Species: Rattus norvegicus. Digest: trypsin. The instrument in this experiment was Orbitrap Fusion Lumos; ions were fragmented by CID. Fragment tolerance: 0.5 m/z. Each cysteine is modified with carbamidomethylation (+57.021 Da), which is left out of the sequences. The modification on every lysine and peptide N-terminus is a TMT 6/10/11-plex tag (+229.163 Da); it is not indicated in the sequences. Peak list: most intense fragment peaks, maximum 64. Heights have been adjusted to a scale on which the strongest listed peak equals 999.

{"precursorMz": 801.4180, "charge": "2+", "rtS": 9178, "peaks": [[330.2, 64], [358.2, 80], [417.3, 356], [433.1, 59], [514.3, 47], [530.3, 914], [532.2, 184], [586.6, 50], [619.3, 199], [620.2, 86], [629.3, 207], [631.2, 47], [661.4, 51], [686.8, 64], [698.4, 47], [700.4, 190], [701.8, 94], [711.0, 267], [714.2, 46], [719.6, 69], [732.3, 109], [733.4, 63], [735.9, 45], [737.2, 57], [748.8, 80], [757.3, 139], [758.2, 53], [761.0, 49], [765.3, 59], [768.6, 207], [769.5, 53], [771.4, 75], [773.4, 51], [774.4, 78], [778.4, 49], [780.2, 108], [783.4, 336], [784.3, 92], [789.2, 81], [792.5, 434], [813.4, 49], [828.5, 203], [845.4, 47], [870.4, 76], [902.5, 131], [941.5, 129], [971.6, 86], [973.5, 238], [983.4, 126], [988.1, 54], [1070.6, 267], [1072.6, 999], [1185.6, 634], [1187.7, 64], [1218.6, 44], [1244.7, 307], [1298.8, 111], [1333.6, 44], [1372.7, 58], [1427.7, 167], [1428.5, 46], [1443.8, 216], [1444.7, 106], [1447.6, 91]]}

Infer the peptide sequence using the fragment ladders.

The precursor, m/z 801.4180 with charge state 2+, has neutral mass 1600.821 Da.

y ladder (C-terminus first), start = water + proton (19.018):
y? 417.3: +398.3 = residues left unassigned
y? 532.2: +114.9 = D
y? 661.4: +129.2 = E
y? 774.4: +113.0 = L/I
y? 845.4: +71.0 = A
y? 902.5: +57.1 = G
y? 973.5: +71.0 = A
y? 1072.6: +99.1 = V
y? 1187.7: +115.1 = D
y? 1244.7: +57.0 = G
Last y -> MH+ (whole peptide): 357.1 = Q with the terminal +229.16

With a proton (1.007) as the starting point, the b ladder from the N-terminus reads:
b1 358.2: +357.2 = Q with the terminal +229.16
b3 530.3: +172.1 = tentatively A + T, or D + G, order unknown
b4 629.3: +99.0 = V
b5 700.4: +71.1 = A
b? 828.5: +128.1 = tentatively Q, or A + G, order unknown
b? 941.5: +113.0 = L/I
b? 1070.6: +129.1 = E
b? 1185.6: +115.0 = D
b? 1298.8: +113.2 = L/I
b? 1427.7: +128.9 = E
(MH+ - H2O) less the final b ion: 156.1 = R

For the matched peptide, QGDVAGALEDLER, the calculated mass is 1600.826 Da. Note that the steps do not separate L from I.

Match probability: 0.99
Fragment assignments: 330.2 a1, 358.2 b1, 417.3 y3, 514.3 y4-H2O, 530.3 b3, 532.2 y4, 629.3 b4, 661.4 y5, 700.4 b5, 757.3 b6 or y6-NH3, 774.4 y6, 792.5 prec-H2O(2+), 828.5 b7, 845.4 y7, 902.5 y8, 941.5 b8, 973.5 y9, 1070.6 b9, 1072.6 y10, 1185.6 b10, 1187.7 y11, 1244.7 y12, 1298.8 b11, 1427.7 b12, 1428.5 b12 isotope